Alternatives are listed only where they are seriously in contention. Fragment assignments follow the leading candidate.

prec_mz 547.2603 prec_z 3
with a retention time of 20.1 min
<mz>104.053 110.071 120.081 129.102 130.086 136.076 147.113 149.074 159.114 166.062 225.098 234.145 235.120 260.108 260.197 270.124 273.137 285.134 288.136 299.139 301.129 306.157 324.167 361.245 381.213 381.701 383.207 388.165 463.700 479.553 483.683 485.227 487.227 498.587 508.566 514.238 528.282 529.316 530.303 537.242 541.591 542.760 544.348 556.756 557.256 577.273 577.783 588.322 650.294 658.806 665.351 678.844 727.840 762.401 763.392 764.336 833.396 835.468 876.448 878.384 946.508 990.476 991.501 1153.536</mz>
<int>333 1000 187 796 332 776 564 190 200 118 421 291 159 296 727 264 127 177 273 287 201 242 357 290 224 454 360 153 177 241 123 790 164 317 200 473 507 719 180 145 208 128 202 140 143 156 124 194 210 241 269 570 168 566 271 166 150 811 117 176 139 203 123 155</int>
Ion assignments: H immonium at 110.071, y1-H2O at 129.102, y11^3+ at 485.227, Y immonium at 136.076, y6 at 762.401, y1 at 147.113, y4 at 528.282, y12^3+ at 514.238, y6^2+ at 381.701, internal SH at 225.098, b3 at 324.167, y1-NH3 at 130.086, y2 at 234.145, y5 at 665.351, b3-H2O at 306.157, y10^2+ at 658.806, y3 at 381.213, b5 at 650.294, parent-NH3^3+ at 541.591, y8 at 990.476, internal HY at 301.129, a2 at 159.114, F immonium at 120.081, internal HF at 285.134, b7 at 878.384, b6 at 764.336, b4 at 487.227, internal PH at 235.120, y9^2+ at 577.273, y9 at 1153.536, b9^2+ isotope at 557.256, b9^2+ at 556.756, internal HY-CO at 273.137, y7 at 876.448
Peptide matches:
- VSHYYNNPHFFSK | almost certain, 99%
Modified residues: none | Theoretical neutral mass: 1638.7579 Da | Error: +0.7 ppm | Intensity explained: 58% | Bonds covered: 12 of 12 | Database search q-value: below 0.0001 | Protein's organism: Cellulophaga lytica | Stretches of unproven order: none

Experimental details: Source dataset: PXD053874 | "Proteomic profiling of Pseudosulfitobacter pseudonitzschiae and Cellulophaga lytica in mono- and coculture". The study covers Cellulophaga lytica and Pseudosulfitobacter pseudonitzschiae. Experimental condition: material: cells from agar colonies; medium: RMAR agar (1.2% agar). Peptides were produced with trypsin as the protease. The mass spectrometer used was Orbitrap Exploris 480, with HCD as the fragmentation method.